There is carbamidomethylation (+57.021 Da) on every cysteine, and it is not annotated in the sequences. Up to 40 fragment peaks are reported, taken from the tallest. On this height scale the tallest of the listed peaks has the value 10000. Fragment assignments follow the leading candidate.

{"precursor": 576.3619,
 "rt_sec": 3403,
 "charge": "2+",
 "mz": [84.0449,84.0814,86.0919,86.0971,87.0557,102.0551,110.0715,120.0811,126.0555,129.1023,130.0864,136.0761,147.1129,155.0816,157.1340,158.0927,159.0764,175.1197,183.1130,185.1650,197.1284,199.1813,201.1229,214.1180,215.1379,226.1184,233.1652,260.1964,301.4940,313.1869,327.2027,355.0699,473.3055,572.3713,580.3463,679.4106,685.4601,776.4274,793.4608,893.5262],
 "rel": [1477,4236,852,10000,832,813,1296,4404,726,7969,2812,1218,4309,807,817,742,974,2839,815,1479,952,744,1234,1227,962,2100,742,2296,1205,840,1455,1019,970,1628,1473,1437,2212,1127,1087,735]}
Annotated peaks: 84.0449 a1, 84.0814 K-17 immonium, 86.0971 L/I immonium, 87.0557 N immonium, 129.1023 y1-18, 130.0864 y1-17, 147.1129 y1, 197.1284 a2, 214.1180 int. VN, 260.1964 y2, 313.1869 int. VNV, 327.2027 int. LVN, 473.3055 y4, 572.3713 y5, 580.3463 b5, 679.4106 b6, 685.4601 y6, 776.4274 b7-17, 793.4608 b7
Putative peptide: [Gln->pyro-Glu]-QLNKLVNVLK
Confidence: 99%
Intensity explained: 65%
From protein: Acetolactate synthase small subunit (ilvN, A0ABY6ICI3)
Measured neutral mass: 1150.709 Da

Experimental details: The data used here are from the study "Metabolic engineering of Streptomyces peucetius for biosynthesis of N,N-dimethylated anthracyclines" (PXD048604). Organism: Streptomyces peucetius subsp. caesius. Digested with trypsin. The instrument was Q Exactive HF, and the fragmentation method was HCD.